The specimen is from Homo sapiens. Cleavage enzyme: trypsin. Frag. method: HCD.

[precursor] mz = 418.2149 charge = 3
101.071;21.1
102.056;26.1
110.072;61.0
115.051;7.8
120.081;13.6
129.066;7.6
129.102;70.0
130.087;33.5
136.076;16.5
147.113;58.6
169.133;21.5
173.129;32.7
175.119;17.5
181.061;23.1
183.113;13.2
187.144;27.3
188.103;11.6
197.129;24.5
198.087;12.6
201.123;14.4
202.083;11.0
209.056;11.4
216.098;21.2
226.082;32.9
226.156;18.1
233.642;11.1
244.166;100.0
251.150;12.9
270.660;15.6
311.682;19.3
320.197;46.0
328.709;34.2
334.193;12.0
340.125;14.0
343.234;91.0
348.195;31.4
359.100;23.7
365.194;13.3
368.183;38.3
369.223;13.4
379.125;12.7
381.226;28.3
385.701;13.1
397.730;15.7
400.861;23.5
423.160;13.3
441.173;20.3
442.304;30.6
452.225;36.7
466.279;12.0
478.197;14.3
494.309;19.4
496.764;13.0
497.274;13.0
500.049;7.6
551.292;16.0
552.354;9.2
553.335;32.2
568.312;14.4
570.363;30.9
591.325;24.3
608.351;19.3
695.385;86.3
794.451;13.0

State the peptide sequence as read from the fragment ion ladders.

Given a precursor m/z of 418.2149 and a charge of 3+, the neutral mass equals 1251.623 Da.

The y series is read from the C-terminus and starts from water plus a proton (19.018):
y1 147.113: +128.095 = K
y2 244.166: +97.053 = P
y3 381.226: +137.060 = H
y4 494.309: +113.083 = L/I
y5 608.351: +114.042 = N
y6 695.385: +87.034 = S
y7 794.451: +99.066 = V
From the final y ion to the whole peptide (MH+): 458.18 = unidentified residues

These singly charged ions give only part of the sequence: <gap 458.18>VSNLHPK. I and L are not distinguished.

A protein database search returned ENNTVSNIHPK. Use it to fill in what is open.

ENNT accounts for the 458.18 gap (calc. 458.176).
The peptide's calculated mass is 1251.621 Da.

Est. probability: 99%
Fragment annotation: y1 +K 147.113; y2 +P 244.166; y3 +H 381.226; y4 +I 494.309; y5 +N 608.351; y6 +S 695.385; y6++ 348.195; y7 +V 794.451; y7++ 397.730; y1-H2O 129.102; y1-NH3 130.087; y2-H2O 226.156; y5-NH3 591.325; y9-NH3++ 496.764; b2-H2O 226.082; b3-H2O 340.125; b4-H2O 441.173; a1 102.056; a2 216.098; int NIH 365.194; int SNIH 452.225; immonium H 110.072